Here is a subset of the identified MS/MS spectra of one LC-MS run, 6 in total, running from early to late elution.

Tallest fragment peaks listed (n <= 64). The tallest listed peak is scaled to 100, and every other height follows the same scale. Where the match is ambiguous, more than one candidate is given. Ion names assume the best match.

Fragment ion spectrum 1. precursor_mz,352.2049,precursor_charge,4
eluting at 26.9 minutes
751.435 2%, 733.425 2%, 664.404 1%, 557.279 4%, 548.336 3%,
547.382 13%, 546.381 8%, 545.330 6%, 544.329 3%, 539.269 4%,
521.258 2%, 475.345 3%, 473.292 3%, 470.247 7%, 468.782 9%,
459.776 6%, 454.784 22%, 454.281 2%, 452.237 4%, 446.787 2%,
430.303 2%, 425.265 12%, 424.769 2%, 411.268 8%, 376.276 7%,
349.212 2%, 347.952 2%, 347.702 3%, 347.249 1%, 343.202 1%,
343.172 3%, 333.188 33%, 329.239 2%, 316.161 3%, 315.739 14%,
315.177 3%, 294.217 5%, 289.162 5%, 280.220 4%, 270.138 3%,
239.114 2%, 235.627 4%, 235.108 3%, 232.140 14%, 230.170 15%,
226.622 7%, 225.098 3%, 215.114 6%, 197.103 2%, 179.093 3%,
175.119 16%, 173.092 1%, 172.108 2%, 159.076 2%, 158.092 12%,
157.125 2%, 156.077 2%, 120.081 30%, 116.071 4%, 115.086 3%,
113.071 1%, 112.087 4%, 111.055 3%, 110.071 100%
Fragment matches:
110.07	Imm-H
112.09	Imm-R-17
120.08	Imm-F
158.09	y1-17
159.08	internal TG
175.12	y1
197.10	internal SH-28
215.11	y2-17
225.10	internal SH
226.62	y4-18^2
230.17	tag ion
232.14	y2
235.11	internal FS
235.63	y4^2
239.11	internal HT
270.14	y5-18^2
294.22	b1^2
315.18	y3-18
316.16	y3-17
333.19	y3
347.70	precursor-18^4
347.95	precursor-18^4 iso1
425.27	b3^2
452.24	y4-18
459.78	b4-18^2
468.78	b4^2
470.25	y4
539.27	y5-18
557.28	y5
Match: [+229.1629]-K[+229.1629]DFSHTGR 99%
Mods: a TMT 6/10/11-plex tag on the N-terminus and a TMT 6/10/11-plex tag on K1
Intensity explained: 69%
Precursor neutral mass: 1404.790 Da

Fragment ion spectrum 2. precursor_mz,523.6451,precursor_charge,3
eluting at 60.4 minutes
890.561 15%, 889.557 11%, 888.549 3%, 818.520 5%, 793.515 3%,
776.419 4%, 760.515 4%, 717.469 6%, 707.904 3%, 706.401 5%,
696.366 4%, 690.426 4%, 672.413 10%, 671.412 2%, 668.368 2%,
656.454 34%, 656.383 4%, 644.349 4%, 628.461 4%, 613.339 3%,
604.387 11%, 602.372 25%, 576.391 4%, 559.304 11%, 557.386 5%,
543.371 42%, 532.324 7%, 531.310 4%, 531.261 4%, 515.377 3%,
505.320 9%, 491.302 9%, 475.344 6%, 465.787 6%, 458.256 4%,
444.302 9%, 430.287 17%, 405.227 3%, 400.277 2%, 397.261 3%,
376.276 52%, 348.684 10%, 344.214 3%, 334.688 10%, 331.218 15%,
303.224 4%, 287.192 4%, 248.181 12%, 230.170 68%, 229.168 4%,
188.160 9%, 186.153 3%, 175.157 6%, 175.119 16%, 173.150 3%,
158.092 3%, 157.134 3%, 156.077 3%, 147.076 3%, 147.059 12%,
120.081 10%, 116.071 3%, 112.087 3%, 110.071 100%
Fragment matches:
110.07	Imm-H
230.17	tag ion
303.22	a1
331.22	b1
376.28	y1
397.26	b5^2
430.29	b2
505.32	y2
515.38	a3
543.37	b3
602.37	y3
628.46	a4
656.45	b4
776.42	y4
793.52	b5
Match: [+229.1629]-TVLIHC[+71.0371]PEK[+229.1629] 90%
Precursor neutral mass: 1567.913 Da

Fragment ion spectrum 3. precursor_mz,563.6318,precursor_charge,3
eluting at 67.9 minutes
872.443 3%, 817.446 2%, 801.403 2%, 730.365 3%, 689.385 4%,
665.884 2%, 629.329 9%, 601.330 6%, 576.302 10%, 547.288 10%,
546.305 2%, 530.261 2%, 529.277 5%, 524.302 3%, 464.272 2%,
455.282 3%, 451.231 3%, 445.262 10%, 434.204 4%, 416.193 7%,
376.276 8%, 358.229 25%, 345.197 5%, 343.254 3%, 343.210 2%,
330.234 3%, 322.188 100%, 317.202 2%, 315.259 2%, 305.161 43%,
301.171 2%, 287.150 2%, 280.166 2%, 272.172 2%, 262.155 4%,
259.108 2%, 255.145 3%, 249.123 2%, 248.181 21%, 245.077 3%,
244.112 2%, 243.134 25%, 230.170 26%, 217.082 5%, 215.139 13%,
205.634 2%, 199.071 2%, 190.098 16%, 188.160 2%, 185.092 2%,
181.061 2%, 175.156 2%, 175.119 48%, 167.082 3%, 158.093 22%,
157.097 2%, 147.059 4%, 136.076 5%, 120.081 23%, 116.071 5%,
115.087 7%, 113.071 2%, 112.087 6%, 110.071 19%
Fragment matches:
112.09	Imm-R-17
158.09	y1-17
175.12	y1
230.17	tag ion
255.15	y2-17
272.17	y2
317.20	b1
343.21	y3
445.26	b2
576.30	b3
689.39	b4
730.37	y6
801.40	y7
817.45	b5
872.44	y8
Match: [+229.1629]-SQMLQAAC[+71.0371]NVAPR 90%
Precursor neutral mass: 1687.874 Da

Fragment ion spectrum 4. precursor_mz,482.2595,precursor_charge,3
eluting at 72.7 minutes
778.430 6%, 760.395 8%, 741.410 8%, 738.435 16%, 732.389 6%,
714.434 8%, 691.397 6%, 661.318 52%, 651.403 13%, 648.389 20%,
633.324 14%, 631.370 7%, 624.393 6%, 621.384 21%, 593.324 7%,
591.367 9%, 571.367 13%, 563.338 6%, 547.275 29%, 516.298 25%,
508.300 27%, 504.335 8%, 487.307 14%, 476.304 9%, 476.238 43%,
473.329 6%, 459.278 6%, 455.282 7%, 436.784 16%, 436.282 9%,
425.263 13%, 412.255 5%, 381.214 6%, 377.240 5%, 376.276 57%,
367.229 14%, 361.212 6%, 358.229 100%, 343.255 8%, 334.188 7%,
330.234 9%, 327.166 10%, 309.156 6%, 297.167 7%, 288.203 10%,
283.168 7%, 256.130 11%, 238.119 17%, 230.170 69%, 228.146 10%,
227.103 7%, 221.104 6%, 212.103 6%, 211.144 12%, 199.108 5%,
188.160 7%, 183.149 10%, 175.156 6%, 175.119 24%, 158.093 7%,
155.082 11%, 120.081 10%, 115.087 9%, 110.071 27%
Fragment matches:
110.07	Imm-H
158.09	y1-17
175.12	y1
230.17	tag ion
288.20	y2
361.21	b1
425.26	y3
476.24	b2
508.30	y4-64
547.28	b3
621.38	y5-64
633.32	a4
661.32	b4
Match: [+229.1629]-MDANVLM[+15.9949]HLR 99%
Mods: a TMT 6/10/11-plex tag on the N-terminus and oxidation on M7
Intensity explained: 36%
Precursor neutral mass: 1443.757 Da

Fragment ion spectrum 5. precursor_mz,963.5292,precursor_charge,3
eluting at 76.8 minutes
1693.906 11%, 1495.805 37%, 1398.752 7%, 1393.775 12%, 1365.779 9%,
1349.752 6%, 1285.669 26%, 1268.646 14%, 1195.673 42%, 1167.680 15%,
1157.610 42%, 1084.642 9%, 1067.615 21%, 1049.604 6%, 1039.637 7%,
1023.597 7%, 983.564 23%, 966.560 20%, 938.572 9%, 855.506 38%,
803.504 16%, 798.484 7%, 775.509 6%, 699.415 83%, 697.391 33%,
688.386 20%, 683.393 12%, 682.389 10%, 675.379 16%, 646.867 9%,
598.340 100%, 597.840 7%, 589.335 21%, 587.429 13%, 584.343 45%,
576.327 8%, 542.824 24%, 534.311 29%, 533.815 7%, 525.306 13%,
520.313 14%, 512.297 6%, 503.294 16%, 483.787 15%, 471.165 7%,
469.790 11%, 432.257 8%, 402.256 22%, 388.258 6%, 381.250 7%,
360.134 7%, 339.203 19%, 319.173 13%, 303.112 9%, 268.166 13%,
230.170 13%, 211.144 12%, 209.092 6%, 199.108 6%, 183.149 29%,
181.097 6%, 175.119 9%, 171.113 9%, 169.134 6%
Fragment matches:
171.11	internal VA
175.12	y1
181.10	internal PT-18
183.15	internal PI-28
199.11	internal PT
211.14	internal PI
230.17	tag ion
268.17	internal PVA
303.11	internal QC[+71.0371]
319.17	y3
339.20	internal PIQ
360.13	internal C[+71.0371]QG
381.25	internal PVAL
402.26	b3^2
432.26	y4
483.79	b4^2
503.29	y5
525.31	b5-18^2
534.31	b5^2
587.43	b1
589.34	b6-18^2
598.34	b6^2
646.87	b7^2
682.39	y7-17
688.39	b8-18^2
697.39	b8^2
699.42	y7
775.51	a3
798.48	y8
803.50	b3
855.51	y9
938.57	a4
966.56	b4
983.56	y10
1049.60	b5-18
1067.62	b5
1157.61	y11
1167.68	a6
1195.67	b6
1268.65	y12-17
1285.67	y12
1365.78	a8
1393.78	b8
1398.75	y13
1495.81	y14
1693.91	y16
Match: [+229.1629]-K[+229.1629]SEYTQPTPIQC[+71.0371]QGVPVALSGR 90%
Precursor neutral mass: 2887.566 Da

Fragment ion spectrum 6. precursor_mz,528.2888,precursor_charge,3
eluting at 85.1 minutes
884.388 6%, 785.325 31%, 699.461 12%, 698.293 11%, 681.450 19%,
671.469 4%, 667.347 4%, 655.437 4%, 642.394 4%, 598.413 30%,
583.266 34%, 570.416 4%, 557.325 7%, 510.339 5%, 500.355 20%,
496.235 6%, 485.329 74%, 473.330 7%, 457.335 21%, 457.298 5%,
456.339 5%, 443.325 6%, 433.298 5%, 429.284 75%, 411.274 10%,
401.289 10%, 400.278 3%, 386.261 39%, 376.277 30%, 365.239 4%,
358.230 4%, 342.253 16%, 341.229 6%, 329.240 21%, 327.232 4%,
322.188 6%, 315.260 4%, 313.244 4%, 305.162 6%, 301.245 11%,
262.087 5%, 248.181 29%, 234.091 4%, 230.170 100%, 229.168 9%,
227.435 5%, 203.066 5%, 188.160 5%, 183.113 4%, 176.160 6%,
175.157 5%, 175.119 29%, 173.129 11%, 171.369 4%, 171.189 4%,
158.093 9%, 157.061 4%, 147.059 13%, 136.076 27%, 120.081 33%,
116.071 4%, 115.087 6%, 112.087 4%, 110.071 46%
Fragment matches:
112.09	Imm-R-17
120.08	Imm-F
158.09	y1-17
175.12	y1
203.07	internal SD
230.17	tag ion
234.09	internal SC[+71.0371]-28
262.09	internal SC[+71.0371]
301.25	a1
305.16	y2-17
322.19	y2
329.24	b1
386.26	b2
457.34	a3
485.33	b3
496.24	y3
570.42	a4
583.27	y4
598.41	b4
671.47	a5
681.45	b5-18
698.29	y5
699.46	b5
785.33	y6
884.39	y7
Match: [+229.1629]-VGVLTVSDSC[+71.0371]FR 90%
Precursor neutral mass: 1581.845 Da

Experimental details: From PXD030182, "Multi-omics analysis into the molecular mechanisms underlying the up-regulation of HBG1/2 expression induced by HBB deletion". The sample originates from Homo sapiens. Proteolysis was carried out with trypsin. Acquisition: HCD on LTQ Orbitrap.